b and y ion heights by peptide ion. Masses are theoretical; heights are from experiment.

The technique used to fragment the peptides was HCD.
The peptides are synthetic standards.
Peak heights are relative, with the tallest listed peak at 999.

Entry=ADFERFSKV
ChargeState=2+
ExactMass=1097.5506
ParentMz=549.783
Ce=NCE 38
# M/Z	INTENSITY	annotation
118.086	340	y1
187.071	659	b2
246.181	360	y2
333.213	100	y3
334.140	160	b3
456.751	140	y7++
463.182	90	b4
480.282	70	y4
491.243	40	b8++
514.264	110	y8++
619.283	719	b5
636.383	450	y5
765.425	569	y6
766.352	200	b6
853.384	559	b7
912.494	999	y7
981.479	420	b8
1027.521	549	y8

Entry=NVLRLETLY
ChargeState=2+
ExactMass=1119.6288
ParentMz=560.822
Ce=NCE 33
# M/Z	INTENSITY	annotation
182.081	739	y1
214.119	200	b2
295.165	190	y2
327.203	30	b3
363.219	30	b6++
413.743	30	b7++
483.304	90	b4
596.388	50	b5
725.430	430	b6
794.441	120	y6
826.478	999	b7
907.525	799	y7
939.562	529	b8
1006.593	20	y8

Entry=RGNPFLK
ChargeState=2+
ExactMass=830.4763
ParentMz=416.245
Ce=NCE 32
# M/Z	INTENSITY	annotation
147.113	320	y1
213.116	50	b4++
214.130	10	b2
260.197	140	y2
286.651	30	b5++
328.173	999	b3
425.226	70	b4
504.318	30	y4
572.294	619	b5
675.382	10	y6
685.378	210	b6

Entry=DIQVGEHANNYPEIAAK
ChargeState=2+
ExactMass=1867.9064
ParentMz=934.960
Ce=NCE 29
# M/Z	INTENSITY	annotation
147.113	440	y1
218.150	599	y2
229.118	350	b2
289.187	889	y3
357.177	989	b3
402.271	360	y4
456.245	170	b4
513.267	90	b5
531.314	80	y5
539.749	90	b10++
614.309	310	y11++
621.281	210	b11++
628.366	999	y6
642.309	110	b6
669.807	100	b12++
678.831	30	y12++
707.341	350	y13++
734.329	190	b13++
756.876	440	y14++
779.368	280	b7
790.871	60	b14++
791.430	190	y7
820.905	280	y15++
826.389	90	b15++
850.405	270	b8
861.908	40	b16++
877.447	200	y16++
905.473	120	y8
964.448	130	b9
1019.516	270	y9
1078.491	320	b10
1090.553	340	y10
1227.612	270	y11
1241.555	629	b11
1356.654	60	y12
1413.676	220	y13
1467.650	80	b13
1512.744	30	y14
1580.734	30	b14

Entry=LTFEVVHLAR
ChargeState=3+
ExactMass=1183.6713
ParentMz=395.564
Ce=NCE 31
# M/Z	INTENSITY	annotation
175.119	230	y1
215.139	160	b2
246.156	190	y2
248.653	430	y4++
298.187	180	y5++
347.722	200	y6++
359.240	410	y3
412.243	110	y7++
485.777	120	y8++
496.299	999	y4
536.301	40	y9++
595.367	949	y5
694.436	799	y6
823.478	779	y7
970.547	40	y8

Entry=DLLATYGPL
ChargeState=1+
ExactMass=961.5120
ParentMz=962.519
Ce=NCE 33
# M/Z	INTENSITY	annotation
229.118	519	b2
229.155	999	y2
286.176	609	y3
342.202	659	b3
413.239	240	b4
449.239	110	y4
514.287	130	b5
550.287	50	y5
677.350	10	b6
734.372	40	b7

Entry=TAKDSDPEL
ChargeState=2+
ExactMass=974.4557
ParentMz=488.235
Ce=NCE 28
# M/Z	INTENSITY	annotation
132.102	430	y1
173.092	130	b2
261.145	50	y2
309.640	40	b6++
358.167	210	b7++
358.197	80	y3
416.214	50	b4
422.688	130	b8++
503.246	60	b5
618.273	999	b6
715.326	120	b7
803.378	140	y7
844.368	639	b8

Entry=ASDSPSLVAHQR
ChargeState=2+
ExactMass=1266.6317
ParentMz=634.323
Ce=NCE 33
# M/Z	INTENSITY	annotation
159.076	190	b2
175.119	100	y1
274.103	170	b3
303.178	150	y2
361.135	200	b4
362.217	40	y6++
405.733	60	y7++
440.236	250	y3
454.259	739	y8++
458.188	20	b5
497.775	340	y9++
511.274	599	y4
545.220	10	b6
555.289	100	y10++
598.805	90	y11++
610.342	519	y5
658.304	30	b7
723.426	200	y6
757.373	20	b8
810.458	350	y7
828.410	20	b9
907.511	999	y8
965.469	20	b10
994.543	130	y9
1093.527	20	b11
1109.570	110	y10
1196.602	10	y11

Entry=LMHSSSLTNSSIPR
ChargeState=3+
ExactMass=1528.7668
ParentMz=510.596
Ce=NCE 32
# M/Z	INTENSITY	annotation
175.119	404	y1
245.132	42	b2
272.172	808	y2
382.191	191	b3
385.256	404	y3
469.223	128	b4
472.288	829	y4
486.234	42	b9++
556.255	85	b5
559.320	999	y5
574.799	42	y11++
643.287	340	b6
673.363	765	y6
708.849	765	y13++
756.371	276	b7
774.410	234	y7
857.419	64	b8
971.461	42	b9

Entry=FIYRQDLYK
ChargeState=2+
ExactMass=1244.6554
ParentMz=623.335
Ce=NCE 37
# M/Z	INTENSITY	annotation
147.113	340	y1
261.160	80	b2
310.176	200	y2
412.208	40	b6++
423.260	50	y3
493.259	10	y7++
538.287	10	y4
549.801	20	y8++
580.324	60	b4
666.346	10	y5
708.383	20	b5
822.447	30	y6
823.410	999	b6
936.494	250	b7
985.510	140	y7
1098.594	30	y8
1099.557	70	b8